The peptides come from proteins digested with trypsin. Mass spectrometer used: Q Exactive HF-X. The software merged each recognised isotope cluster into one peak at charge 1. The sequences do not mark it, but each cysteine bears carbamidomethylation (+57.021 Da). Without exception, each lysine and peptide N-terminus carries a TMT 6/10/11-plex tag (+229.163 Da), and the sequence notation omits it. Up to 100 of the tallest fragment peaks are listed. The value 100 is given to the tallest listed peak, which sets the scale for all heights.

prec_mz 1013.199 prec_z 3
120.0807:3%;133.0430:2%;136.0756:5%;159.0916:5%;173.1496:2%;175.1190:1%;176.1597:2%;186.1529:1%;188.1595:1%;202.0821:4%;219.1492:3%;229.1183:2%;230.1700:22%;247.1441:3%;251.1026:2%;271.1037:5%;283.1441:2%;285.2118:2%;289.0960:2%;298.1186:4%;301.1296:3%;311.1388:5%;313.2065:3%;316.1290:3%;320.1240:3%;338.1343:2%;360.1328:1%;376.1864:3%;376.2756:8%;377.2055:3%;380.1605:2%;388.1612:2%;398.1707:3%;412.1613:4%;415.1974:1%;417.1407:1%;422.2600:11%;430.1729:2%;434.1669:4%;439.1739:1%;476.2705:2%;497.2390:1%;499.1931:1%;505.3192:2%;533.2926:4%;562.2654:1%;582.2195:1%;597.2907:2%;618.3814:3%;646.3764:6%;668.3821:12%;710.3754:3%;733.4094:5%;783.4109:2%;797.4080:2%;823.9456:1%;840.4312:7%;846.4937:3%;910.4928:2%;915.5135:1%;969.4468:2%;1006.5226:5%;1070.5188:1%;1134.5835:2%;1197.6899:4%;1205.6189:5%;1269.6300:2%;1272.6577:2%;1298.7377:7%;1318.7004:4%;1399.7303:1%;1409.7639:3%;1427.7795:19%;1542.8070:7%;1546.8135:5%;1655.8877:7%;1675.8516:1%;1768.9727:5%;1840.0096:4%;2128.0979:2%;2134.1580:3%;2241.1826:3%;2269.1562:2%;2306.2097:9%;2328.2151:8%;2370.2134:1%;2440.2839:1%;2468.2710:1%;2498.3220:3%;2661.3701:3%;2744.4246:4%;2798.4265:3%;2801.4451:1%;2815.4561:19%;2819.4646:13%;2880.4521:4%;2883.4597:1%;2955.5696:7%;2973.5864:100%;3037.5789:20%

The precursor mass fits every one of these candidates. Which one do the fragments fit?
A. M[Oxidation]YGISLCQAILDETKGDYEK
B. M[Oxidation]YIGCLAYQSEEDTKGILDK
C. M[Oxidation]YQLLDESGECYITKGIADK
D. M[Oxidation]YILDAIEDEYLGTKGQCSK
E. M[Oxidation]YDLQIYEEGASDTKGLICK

The answer is A. b and y ions that find a matching peak: 24 for A, 6 for B, 4 for C, 4 for D and 4 for E.

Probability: 99%
Annotated peaks:
| m/z | ion |
|---|---|
| 133.04 | immonium C(cam) |
| 136.08 | immonium Y |
| 230.17 | whole tag |
| 360.13 | internal-CQA |
| 376.28 | y1 |
| 377.21 | b1 |
| 476.27 | b2-CH4SO |
| 505.32 | y2 |
| 533.29 | b3-CH4SO |
| 597.29 | b3 |
| 646.38 | b4-CH4SO |
| 668.38 | y3 |
| 710.38 | b4 |
| 733.41 | b5-CH4SO |
| 783.41 | y4 |
| 797.41 | b5 |
| 840.43 | y5 |
| 846.49 | b6-CH4SO |
| 910.49 | b6 |
| 1006.52 | b7-CH4SO |
| 1070.52 | b7 |
| 1134.58 | b8-CH4SO |
| 1197.69 | y6 |
| 1205.62 | b9-CH4SO |
| 1298.74 | y7 |
| 1318.70 | b10-CH4SO |
| 1409.76 | y8-H2O |
| 1427.78 | y8 |
| 1542.81 | y9 |
| 1546.81 | b12-CH4SO |
| 1655.89 | y10 |
| 1675.85 | b13-CH4SO |
| 1768.97 | y11 |
| 1840.01 | y12 |
| 2128.10 | y14 |
| 2134.16 | b15-CH4SO |
| 2241.18 | y15 |
| 2306.21 | b17-CH4SO |
| 2328.22 | y16 |
| 2370.21 | b17 |
| 2498.32 | y18 |
| 2661.37 | y19 |
| 3037.58 | prec |